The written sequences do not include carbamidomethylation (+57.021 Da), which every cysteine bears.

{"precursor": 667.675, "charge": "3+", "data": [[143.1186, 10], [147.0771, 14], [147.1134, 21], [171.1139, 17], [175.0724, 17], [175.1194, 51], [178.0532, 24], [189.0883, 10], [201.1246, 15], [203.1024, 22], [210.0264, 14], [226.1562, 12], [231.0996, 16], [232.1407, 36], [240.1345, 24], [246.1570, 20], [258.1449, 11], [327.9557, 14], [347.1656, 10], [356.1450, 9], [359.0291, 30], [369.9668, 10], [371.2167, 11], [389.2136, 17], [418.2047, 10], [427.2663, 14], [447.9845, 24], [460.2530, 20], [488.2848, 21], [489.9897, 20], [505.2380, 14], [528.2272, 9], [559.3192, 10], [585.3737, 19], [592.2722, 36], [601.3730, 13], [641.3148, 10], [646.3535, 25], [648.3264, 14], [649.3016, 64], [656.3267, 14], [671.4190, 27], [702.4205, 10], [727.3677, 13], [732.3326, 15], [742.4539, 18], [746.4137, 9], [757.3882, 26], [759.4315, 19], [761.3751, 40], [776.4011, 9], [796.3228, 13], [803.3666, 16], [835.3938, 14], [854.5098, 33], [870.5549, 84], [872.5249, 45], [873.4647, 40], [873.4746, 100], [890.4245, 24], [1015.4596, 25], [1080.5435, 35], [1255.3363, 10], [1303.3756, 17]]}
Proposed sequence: TEEKPEETAIPKEEATAK (good, 90%)
PTMs: none
Formula: C85H141N21O34
Calculated monoisotopic mass: 1999.9950 Da
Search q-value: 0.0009
Neutral mass: 2000.003 Da
Ion assignments: 873.4647 y_8 | 757.3882 y_14 2+ | 1015.4596 b_9 | 203.1024 a_2 | 147.1134 y_1 | 231.0996 b_2 | 201.1246 y_2-NH3 | 648.3264 y_6 | 776.4011 y_7

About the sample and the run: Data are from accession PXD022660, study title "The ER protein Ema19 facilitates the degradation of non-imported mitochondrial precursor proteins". The study's record names Chlamydomonas reinhardtii and Saccharomyces cerevisiae. Sample details: material: cell lysate; medium: full medium with 2% glucose; extract: GFP-Trap co-immunoprecipitation, on-bead tryptic digest. Digestion of the proteins employed trypsin. Run on Q Exactive HF. Where isotope peaks gave a fragment's charge, it was converted to its singly charged m/z.